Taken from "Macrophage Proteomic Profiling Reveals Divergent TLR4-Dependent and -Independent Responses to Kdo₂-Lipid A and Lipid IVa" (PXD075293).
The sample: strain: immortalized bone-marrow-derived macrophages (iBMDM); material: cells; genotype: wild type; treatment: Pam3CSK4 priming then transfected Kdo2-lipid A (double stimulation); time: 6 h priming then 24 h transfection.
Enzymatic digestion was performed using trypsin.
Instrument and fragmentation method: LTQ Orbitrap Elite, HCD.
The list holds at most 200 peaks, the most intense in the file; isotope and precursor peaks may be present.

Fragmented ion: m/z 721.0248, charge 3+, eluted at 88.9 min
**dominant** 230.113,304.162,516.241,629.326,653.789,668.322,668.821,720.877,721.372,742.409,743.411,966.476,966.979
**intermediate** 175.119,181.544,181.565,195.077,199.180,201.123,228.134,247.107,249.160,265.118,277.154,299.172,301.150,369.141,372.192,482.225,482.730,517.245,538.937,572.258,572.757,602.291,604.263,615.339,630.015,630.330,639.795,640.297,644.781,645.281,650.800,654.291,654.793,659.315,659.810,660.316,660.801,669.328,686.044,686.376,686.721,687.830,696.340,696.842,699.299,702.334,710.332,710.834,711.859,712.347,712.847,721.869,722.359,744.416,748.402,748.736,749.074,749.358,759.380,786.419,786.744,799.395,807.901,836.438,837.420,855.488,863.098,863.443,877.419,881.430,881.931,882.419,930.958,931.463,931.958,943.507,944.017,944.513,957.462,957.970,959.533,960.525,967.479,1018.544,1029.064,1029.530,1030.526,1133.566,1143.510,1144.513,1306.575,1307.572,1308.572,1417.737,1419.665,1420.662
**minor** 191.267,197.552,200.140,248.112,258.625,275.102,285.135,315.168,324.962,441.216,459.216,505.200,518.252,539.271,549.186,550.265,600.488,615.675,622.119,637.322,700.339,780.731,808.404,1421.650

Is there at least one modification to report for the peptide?
No modifications to list.

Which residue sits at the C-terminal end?
Arginine, written R.

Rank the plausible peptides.
TQAVFNHTEDYILLPDER [99%]

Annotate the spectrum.
175.119: y1 | 230.113: b2 | 249.160: int YI-CO | 258.625: y4^2 | 277.154: int YI | 299.172: int QAV | 301.150: b3 | 304.162: y2 | 315.168: y5^2 | 441.216: b8-H2O^2 | 516.241: y4 | 517.245: y4 M+1 | 518.252: y4 M+2 | 572.258: b10^2 | 572.757: b10^2 M+1 | 629.326: y5 | 630.330: y5 M+1 | 644.781: b11-H2O^2 | 645.281: b11-NH3^2 | 653.789: b11^2 | 654.291: b11^2 M+1 | 654.793: b11^2 M+2 | 710.332: b12^2 | 710.834: b12^2 M+1 | 742.409: y6 | 743.411: y6 M+1 | 744.416: y6 M+2 | 807.901: y13^2 | 808.404: y13^2 M+1 | 855.488: y7 | 863.443: b15-NH3^2 | 881.430: y14^2 | 881.931: y14^2 M+1 | 882.419: b8-NH3 | 930.958: y15^2 | 931.463: y15^2 M+1 | 931.958: y15^2 M+2 | 957.462: y16-H2O^2 | 957.970: y16-H2O^2 M+1 | 966.476: y16^2 | 966.979: y16^2 M+1 | 967.479: y16^2 M+2 | 1018.544: y8 | 1143.510: b10 | 1144.513: b10 M+1 | 1306.575: b11 | 1307.572: b11 M+1 | 1308.572: b11 M+2 | 1419.665: b12 | 1420.662: b12 M+1

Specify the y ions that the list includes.
y1, y2, y4, y5, y6, y7, y8, y13, y14, y15 and y16.

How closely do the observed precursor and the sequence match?
Theoretical m/z = 721.0235, thus error = +1.8 ppm.